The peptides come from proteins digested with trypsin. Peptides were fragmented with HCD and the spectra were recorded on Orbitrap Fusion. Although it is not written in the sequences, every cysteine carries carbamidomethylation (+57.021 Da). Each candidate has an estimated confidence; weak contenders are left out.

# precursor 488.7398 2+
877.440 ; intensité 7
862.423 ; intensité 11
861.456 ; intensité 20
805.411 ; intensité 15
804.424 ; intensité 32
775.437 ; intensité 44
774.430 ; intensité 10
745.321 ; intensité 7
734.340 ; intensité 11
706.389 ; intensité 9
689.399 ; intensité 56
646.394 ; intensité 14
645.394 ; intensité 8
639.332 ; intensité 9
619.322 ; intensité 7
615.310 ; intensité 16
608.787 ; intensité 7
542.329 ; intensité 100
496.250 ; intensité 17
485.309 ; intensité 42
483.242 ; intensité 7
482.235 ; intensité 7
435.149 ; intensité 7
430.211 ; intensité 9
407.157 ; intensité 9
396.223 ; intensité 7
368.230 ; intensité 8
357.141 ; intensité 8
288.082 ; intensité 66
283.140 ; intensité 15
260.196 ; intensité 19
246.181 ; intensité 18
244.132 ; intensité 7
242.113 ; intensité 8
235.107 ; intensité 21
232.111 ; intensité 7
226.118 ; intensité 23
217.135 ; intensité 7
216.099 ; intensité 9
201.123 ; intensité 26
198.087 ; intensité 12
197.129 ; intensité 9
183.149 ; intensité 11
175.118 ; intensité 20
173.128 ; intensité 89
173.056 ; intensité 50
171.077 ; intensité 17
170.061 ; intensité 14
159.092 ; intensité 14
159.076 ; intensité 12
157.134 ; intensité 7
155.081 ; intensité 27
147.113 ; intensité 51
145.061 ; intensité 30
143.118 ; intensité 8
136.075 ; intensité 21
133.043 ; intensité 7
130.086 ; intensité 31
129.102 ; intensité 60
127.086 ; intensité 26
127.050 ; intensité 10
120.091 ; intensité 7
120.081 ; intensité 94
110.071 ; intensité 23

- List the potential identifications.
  {"N[Deamidated]GDFGPQIK": 0.95}

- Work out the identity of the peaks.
  - 147.113: y1 +K
- 260.196: y2 +I
- 485.309: y4 +PQ
- 542.329: y5 +G
- 689.399: y6 +F
- 804.424: y7 +D
- 173.056: b2 +N[Deamidated]G
- 288.082: b3 +D
- 435.149: b4 +F
- 129.102: y1-H2O
- 130.086: y1-NH3
- 145.061: a2
- 407.157: a4
- 127.086: internal GP-CO
- 155.081: internal GP
- 226.118: internal PQ
- 283.140: internal GPQ
- 396.223: internal GPQI
- 430.211: internal FGPQ
- 120.081: F immonium

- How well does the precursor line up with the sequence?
  The theoretical value, m/z 488.7404, yields a relative error of -1.1 ppm.